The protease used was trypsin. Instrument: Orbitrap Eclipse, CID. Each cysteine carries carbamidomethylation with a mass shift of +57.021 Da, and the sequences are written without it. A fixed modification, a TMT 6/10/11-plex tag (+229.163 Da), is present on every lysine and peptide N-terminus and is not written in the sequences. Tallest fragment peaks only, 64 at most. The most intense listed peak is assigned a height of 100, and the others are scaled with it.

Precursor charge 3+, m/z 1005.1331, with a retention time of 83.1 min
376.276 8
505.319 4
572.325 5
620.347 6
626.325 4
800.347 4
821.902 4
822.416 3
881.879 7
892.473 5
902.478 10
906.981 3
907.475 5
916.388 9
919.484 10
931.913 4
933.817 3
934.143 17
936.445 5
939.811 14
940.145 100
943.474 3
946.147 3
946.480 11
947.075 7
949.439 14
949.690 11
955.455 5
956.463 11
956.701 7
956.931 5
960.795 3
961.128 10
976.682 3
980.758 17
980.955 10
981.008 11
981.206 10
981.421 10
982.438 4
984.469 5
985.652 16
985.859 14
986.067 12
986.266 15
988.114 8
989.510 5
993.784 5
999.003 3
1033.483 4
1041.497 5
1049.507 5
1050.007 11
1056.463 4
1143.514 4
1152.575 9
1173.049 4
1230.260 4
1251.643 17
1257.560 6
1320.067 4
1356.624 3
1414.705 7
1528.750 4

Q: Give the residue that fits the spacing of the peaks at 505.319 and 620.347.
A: For a gap of 115.028, the match is aspartate (D), with residue mass 115.027.

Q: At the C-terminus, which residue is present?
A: Lysine [K].

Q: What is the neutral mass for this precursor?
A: 3012.377 Da, i.e. (m/z − 1.00728) × 3.

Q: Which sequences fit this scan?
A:
- ETNTNISYVYNNNNNIT[+79.9663]DDEK [0.99]

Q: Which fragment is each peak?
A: y(1) = 376.276, y(2) = 505.319, y(3) = 620.347, y(5) = 916.388, y(7) = 1143.514, y(8) = 1257.560, y(11)^2 = 800.347, y(12)^2 = 881.879, y(15)^2 = 1056.463, b(6) = 902.478, b(7) = 989.510, b(8) = 1152.575, b(9) = 1251.643, b(10) = 1414.705, b(11) = 1528.750

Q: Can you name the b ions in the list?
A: b6, b7, b8, b9, b10 and b11.